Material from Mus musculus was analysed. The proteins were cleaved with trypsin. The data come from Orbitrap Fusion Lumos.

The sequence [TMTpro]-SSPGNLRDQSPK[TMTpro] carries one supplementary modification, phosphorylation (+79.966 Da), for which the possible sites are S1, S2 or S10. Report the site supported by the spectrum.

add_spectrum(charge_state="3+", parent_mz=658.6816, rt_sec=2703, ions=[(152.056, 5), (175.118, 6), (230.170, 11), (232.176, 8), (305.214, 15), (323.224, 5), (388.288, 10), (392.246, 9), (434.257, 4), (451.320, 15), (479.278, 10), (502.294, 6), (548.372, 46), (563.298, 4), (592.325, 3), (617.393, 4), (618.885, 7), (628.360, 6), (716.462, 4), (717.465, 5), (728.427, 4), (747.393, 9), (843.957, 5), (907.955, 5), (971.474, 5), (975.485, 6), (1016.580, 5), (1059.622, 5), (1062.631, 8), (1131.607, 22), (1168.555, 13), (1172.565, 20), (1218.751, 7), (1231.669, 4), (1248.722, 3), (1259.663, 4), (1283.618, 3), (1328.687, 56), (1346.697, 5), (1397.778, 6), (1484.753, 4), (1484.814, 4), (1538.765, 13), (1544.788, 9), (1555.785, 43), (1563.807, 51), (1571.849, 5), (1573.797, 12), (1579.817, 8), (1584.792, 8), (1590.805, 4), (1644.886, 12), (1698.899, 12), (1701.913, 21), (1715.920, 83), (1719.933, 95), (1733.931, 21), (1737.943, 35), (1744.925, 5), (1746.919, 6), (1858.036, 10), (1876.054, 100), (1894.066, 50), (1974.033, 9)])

Supporting ion data: b2 at 479.278, b5 at 747.393 and b8 at 1131.607. Fit: S10, not S2. The modification must be on S10, not on S1, to fit b1 at 392.246, b2 at 479.278 and b8 at 1131.607. S10 bears the modification, and the peptide is [TMTpro]-SSPGNLRDQS[Phospho]PK[TMTpro].

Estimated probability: 99%
Marked peaks: 305.214 tag ion, 392.246 b1, 451.320 y1, 479.278 b2, 548.372 y2, 617.393 y3-H3PO4, 747.393 b5, 1016.580 b7, 1131.607 b8, 1231.669 a9, 1259.663 b9, 1328.687 b10-H3PO4, 1397.778 y10-H3PO4, 1484.814 y11-H3PO4, 1974.033 precursor